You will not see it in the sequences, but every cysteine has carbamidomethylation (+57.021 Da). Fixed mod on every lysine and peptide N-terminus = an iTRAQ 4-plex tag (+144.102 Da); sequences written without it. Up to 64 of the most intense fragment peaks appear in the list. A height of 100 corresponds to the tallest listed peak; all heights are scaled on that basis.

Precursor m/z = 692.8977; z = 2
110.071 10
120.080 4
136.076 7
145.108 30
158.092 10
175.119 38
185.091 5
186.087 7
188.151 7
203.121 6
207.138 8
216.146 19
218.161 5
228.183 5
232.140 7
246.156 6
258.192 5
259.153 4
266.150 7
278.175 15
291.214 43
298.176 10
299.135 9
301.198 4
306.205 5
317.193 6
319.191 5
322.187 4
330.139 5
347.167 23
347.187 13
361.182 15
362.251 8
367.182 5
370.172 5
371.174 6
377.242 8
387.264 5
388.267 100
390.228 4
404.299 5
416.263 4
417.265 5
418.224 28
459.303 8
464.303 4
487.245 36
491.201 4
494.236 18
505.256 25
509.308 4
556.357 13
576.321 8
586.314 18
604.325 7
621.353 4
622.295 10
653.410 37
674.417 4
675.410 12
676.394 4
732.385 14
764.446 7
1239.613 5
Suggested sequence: AMASVQPPAPK
Est. probability: 99%
Modified residues: only the fixed ones
Elemental formula: C56[13C]6H105N15[15N]2O16S
Calculated mass: 1383.7788 Da
Taxon: Mus musculus
Neutral mass: 1383.781 Da
Stretches of unproven order: none
Peaks accounted for: 388.267 y2, 291.214 y1, 653.410 y5, 487.245 b4-H2O, 145.108 whole tag, 418.224 b3, 505.256 b4, 216.146 b1, 586.314 b5-H2O, 732.385 b6, 556.357 y4, 347.187 b2, 576.321 y10-H2O++, 459.303 y3, 266.150 internal-PPA, 188.151 a1, 764.446 y6-NH3, 604.325 b5, 319.191 a2, 390.228 a3

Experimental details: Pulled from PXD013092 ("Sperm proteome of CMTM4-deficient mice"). Organism of origin: Mus musculus. Digestion protease: trypsin. The instrument used was Q Exactive.